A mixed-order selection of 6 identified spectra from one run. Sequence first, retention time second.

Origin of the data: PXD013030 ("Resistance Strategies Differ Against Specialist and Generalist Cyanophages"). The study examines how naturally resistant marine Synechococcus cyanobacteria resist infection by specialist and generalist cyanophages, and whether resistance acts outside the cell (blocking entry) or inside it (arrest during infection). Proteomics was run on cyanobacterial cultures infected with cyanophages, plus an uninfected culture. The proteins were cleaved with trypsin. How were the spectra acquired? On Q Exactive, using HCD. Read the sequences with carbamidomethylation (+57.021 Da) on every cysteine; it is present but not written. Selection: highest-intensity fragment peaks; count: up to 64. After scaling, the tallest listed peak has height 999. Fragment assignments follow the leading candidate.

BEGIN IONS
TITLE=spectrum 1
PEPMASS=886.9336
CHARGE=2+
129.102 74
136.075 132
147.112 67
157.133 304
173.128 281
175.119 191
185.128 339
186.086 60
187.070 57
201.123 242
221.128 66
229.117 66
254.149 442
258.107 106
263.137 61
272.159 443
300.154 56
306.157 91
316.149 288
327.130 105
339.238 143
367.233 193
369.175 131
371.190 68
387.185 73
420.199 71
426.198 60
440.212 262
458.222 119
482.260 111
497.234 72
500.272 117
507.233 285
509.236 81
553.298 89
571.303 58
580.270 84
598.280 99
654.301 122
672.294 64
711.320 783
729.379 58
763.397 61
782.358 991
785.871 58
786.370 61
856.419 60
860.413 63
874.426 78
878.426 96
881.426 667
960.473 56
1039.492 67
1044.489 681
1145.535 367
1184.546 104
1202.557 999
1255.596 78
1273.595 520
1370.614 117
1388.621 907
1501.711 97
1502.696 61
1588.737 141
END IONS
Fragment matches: 175.119 y1 | 306.157 y2 | 420.199 y3 | 507.233 y4 | 654.301 y5 | 711.320 y6 | 782.358 y7 | 881.426 y8 | 1044.489 y9 | 1145.535 y10 | 1202.557 y11 | 1273.595 y12 | 1388.621 y13 | 1501.711 y14 | 1588.737 y15 | 185.128 b2 | 272.159 b3 | 500.272 b5 | 571.303 b6 | 729.379 b8 | 1184.546 y11-H2O | 1370.614 y13-H2O | 785.871 y15-H2O 2+ | 254.149 b3-H2O | 367.233 b4-H2O | 482.260 b5-H2O | 553.298 b6-H2O | 874.426 b9-H2O | 157.133 a2 | 878.426 prec-NH3 2+ | 173.128 int. LS-CO | 187.070 int. DA | 201.123 int. LS | 229.117 int. ID | 263.137 int. YV | 300.154 int. IDA | 316.149 int. SID | 387.185 int. SIDA | 136.075 imm Y | 786.370 y15-H2O 2+ 13C
Rank 1: ALSIDAGTYVAGFSNMR
Confidence: 99%
Not ruled out: none in contention
Eluted at 226.6 min

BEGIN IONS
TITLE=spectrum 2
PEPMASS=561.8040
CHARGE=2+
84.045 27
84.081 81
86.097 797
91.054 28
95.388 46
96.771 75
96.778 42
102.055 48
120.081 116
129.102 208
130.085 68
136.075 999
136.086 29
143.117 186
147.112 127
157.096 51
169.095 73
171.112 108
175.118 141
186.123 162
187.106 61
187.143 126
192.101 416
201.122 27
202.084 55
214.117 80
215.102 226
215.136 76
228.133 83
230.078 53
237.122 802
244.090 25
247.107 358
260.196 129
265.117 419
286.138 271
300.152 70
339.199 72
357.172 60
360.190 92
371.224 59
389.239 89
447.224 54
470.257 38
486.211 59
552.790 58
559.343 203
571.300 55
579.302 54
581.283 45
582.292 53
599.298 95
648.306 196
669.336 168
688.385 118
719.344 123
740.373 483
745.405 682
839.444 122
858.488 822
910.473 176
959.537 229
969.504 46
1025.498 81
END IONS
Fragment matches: 147.112 y1 | 260.196 y2 | 389.239 y3 | 559.343 y5 | 688.385 y6 | 745.405 y7 | 858.488 y8 | 959.537 y9 | 265.117 b2 | 129.102 y1-H2O | 130.085 y1-NH3 | 371.224 y3-H2O | 247.107 b2-H2O | 360.190 b3-H2O | 237.122 a2 | 143.117 int. LG-CO | 171.112 int. LG | 244.090 int. GEG | 300.152 int. LGE | 84.045 imm E-H2O | 84.081 imm K-NH3 | 86.097 imm L/I | 102.055 imm E | 136.075 imm Y
Rank 1: YTLGEGIEIK
Confidence: 99%
Not ruled out: none in contention
Likely co-fragmented peptide: VDAVASMLYR/2 at m/z 562.79, with 175.118 y1 | 215.102 b2 | 286.138 b3 | 669.336 y5 | 740.373 y6 | 839.444 y7 | 910.473 y8 | 1025.498 y9
Eluted at 156.7 min

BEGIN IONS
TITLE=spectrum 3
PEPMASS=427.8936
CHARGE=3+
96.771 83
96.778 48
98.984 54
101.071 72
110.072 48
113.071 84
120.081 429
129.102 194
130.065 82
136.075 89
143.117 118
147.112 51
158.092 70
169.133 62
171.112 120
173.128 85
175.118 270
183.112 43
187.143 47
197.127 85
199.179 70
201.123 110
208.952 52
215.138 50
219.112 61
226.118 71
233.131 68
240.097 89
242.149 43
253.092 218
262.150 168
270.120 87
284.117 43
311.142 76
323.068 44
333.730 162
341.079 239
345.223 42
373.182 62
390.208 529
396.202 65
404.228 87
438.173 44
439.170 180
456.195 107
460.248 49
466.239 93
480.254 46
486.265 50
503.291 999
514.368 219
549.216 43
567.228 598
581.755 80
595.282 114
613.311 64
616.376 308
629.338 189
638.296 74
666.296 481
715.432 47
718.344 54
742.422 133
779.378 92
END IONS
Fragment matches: 175.118 y1 | 262.150 y2 | 390.208 y3 | 503.291 y4 | 616.376 y5 | 253.092 b2 | 439.170 b3 | 567.228 b4 | 284.117 b4 2+ | 666.296 b5 | 779.378 b6 | 158.092 y1-NH3 | 373.182 y3-NH3 | 486.265 y4-NH3 | 549.216 b4-H2O | 242.149 int. LQ | 101.071 imm Q | 110.072 imm H
Rank 1: DHWQVLLQSR
Confidence: 99%
Not ruled out: none in contention
Eluted at 154.2 min

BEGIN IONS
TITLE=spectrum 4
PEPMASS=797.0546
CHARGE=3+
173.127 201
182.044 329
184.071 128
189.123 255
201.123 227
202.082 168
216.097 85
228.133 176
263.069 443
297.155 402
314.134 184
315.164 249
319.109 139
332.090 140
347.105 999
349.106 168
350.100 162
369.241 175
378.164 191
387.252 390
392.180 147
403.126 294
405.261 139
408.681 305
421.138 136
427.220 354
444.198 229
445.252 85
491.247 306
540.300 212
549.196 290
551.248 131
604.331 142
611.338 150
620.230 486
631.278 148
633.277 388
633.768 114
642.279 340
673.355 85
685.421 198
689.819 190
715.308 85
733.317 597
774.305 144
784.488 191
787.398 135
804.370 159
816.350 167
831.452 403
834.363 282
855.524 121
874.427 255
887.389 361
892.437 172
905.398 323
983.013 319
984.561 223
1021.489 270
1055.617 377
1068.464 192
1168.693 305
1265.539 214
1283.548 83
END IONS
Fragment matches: 189.123 y2 | 263.069 b2 | 350.100 b3 | 421.138 b4 | 549.196 b5 | 620.230 b6 | 733.317 b7 | 834.363 b8 | 905.398 b9 | 1068.464 b10 | 1283.548 b12 | 332.090 b3-H2O | 403.126 b4-H2O | 715.308 b7-H2O | 816.350 b8-H2O | 887.389 b9-H2O | 1265.539 b12-H2O | 297.155 int. INS-H2O | 315.164 int. INS | 378.164 int. DYV | 392.180 int. LDY | 491.247 int. LDYV
Rank 1: DM(ox)SAQALTAYNTLLDYVINSLG
Confidence: 99%
Not ruled out: none in contention
Eluted at 232.3 min

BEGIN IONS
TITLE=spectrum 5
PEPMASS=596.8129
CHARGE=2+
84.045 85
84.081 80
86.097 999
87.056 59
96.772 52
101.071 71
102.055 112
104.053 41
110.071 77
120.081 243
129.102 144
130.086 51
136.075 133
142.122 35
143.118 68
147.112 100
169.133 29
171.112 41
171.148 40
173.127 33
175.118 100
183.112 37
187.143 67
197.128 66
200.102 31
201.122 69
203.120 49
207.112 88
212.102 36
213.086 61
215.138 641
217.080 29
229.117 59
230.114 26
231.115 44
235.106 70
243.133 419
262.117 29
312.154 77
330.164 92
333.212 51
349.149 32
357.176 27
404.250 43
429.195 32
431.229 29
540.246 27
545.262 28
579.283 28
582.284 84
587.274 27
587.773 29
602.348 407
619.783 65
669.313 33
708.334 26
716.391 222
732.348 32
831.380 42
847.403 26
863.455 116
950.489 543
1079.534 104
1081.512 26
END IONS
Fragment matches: 147.112 y1 | 333.212 y3 | 404.250 y4 | 602.348 y6 | 716.391 y7 | 863.455 y8 | 950.489 y9 | 1079.534 y10 | 243.133 b2 | 330.164 b3 | 129.102 y1-H2O | 130.086 y1-NH3 | 312.154 b3-H2O | 215.138 a2 | 207.112 int. SF-CO | 212.102 int. NP | 217.080 int. ES | 235.106 int. SF | 262.117 int. FN | 349.149 int. SFN | 357.176 int. PTAS | 84.045 imm E-H2O | 84.081 imm K-NH3 | 86.097 imm L/I | 87.056 imm N | 102.055 imm E | 120.081 imm F
Rank 1: LESFNPTASVK
Confidence: 99%
Not ruled out: none in contention
Eluted at 123.5 min

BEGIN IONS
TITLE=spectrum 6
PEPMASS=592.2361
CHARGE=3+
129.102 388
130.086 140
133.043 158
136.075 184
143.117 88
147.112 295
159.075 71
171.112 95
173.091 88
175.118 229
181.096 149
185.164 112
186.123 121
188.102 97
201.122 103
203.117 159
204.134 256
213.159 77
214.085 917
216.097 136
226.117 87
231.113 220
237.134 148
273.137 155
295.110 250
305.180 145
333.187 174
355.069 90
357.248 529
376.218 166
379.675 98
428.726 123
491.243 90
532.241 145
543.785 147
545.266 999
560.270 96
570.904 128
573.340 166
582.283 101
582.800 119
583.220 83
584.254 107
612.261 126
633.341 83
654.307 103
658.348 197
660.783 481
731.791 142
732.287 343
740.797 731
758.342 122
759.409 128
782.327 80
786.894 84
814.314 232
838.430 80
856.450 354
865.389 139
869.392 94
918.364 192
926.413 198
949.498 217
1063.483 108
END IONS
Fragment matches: 147.112 y1 | 204.134 y2 | 305.180 y3 | 376.218 y4 | 491.243 y5 | 654.307 y6 | 869.392 y8 | 926.413 y9 | 1063.483 y10 | 532.241 y10 2+ | 612.261 y11 2+ | 660.783 y12 2+ | 740.797 y13 2+ | 814.314 y14 2+ | 295.110 b2 | 129.102 y1-H2O | 130.086 y1-NH3 | 186.123 y2-H2O | 731.791 y13-H2O 2+ | 732.287 y13-NH3 2+ | 231.113 b2-CH4SO | 570.904 prec-CH4SO 3+ | 133.043 imm C(cam) | 136.075 imm Y
Rank 1: FM(ox)CPCHGSQYDATGK
Confidence: 99%
Not ruled out: none in contention
Eluted at 82.0 min